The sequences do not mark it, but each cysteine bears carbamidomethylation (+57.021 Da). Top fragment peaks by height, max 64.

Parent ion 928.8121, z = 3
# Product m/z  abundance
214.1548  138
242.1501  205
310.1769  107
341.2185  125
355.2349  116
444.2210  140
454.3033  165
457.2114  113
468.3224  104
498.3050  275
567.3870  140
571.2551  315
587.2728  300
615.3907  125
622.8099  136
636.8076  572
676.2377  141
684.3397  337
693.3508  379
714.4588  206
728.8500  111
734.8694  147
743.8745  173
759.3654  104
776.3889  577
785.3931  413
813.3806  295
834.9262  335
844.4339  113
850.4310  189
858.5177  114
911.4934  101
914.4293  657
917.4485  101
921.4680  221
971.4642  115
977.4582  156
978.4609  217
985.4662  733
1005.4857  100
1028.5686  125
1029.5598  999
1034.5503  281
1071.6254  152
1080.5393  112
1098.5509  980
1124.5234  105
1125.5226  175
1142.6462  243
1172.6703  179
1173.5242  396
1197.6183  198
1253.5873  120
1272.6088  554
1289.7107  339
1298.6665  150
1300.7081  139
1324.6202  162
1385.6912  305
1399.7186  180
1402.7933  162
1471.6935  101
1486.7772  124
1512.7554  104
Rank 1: IRDIPSSSDSDVITTVIATEINM[Oxidation]YK
Estimated probability: 90%
Mods: oxidation on M23 | Formula: C119H198N30O44S | Share of listed intensity explained: 54% | Backbone bonds with an ion: 14 of 24 | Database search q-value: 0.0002
Peak annotations:
- y9, 1098.5509
- y8, 985.4662
- y7, 914.4293
- b12^2, 636.8076
- b12, 1272.6088
- b15-H2O^2, 785.3931
- b13^2, 693.3508
- y5, 684.3397
- b16-H2O^2, 834.9262
- y4, 571.2551
- b13, 1385.6912
- b11^2, 587.2728
- y6, 813.3806
- y9-CH4SO, 1034.5503
- b4, 498.3050
- y8-CH4SO, 921.4680
- y10, 1197.6183
- y7-CH4SO, 850.4310
- y12, 1399.7186
- b14^2, 743.8745
- y11, 1298.6665
- b14-H2O^2, 734.8694
- y3, 457.2114
- y9-H2O, 1080.5393
- y2, 310.1769

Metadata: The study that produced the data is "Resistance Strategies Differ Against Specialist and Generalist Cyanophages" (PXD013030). Sample conditions: organism: Synechococcus; treatment: cyanophage infection. Protease for the digest: trypsin. The spectra come from Q Exactive, and fragmentation was by HCD.